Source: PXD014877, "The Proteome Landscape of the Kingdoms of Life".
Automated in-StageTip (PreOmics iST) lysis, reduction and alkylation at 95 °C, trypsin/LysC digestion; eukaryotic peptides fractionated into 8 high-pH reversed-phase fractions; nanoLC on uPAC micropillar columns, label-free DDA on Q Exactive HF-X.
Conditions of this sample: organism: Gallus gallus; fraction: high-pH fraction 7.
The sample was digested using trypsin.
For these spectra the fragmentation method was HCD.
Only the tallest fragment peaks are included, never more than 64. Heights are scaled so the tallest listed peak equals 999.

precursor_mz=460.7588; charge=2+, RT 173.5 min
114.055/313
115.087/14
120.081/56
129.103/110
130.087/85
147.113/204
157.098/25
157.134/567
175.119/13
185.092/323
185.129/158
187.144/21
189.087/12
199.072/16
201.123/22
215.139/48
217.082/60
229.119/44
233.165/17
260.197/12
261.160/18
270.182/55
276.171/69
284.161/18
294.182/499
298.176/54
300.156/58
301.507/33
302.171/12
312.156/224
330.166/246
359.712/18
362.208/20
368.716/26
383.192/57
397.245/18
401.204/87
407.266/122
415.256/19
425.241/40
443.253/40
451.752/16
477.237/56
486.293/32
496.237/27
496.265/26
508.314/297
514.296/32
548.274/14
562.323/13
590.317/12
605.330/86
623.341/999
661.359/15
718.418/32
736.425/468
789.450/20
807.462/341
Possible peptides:
1. (+42.01)-AALDTLFK - 0.99
Modifications: acetylation on the N-terminus
Calculated mass: 919.5015 Da
Precursor error: +1.7 ppm
Bonds covered: 7 of 7
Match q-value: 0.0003
Protein: Cytosolic non-specific dipeptidase (RCJMB04_4l9, Q5ZLV5)
Protein positions: 2-9
Observed mass: 919.503 Da
Residues whose order the peaks leave open: none
Assignments: b1 (114.055), immonium F (120.081), y1-H2O (129.103), y1-NH3 (130.087), y1 (147.113), a2 (157.098), AL-CO internal (157.134), b2 (185.092), AL internal (185.129), TL-CO internal (187.144), DT-CO internal (189.087), DT-H2O internal (199.072), LD-CO internal (201.123), TL internal (215.139), DT internal (217.082), LD internal (229.119), LF-CO internal (233.165), LF internal (261.160), a3 (270.182), y2-H2O (276.171), y2 (294.182), b3 (298.176), ALD internal (300.156), LDT-H2O internal (312.156), LDT internal (330.166), y6-H2O++ (359.712), TLF internal (362.208), y6++ (368.716), ALDT internal (401.204), y3 (407.266), LDTL internal (443.253), parent-H2O++ (451.752), DTLF internal (477.237), b5-H2O (496.237), y4 (508.314), y5-H2O (605.330), y5 (623.341), y6-H2O (718.418), y6 (736.425), y7-H2O (789.450), y7 (807.462)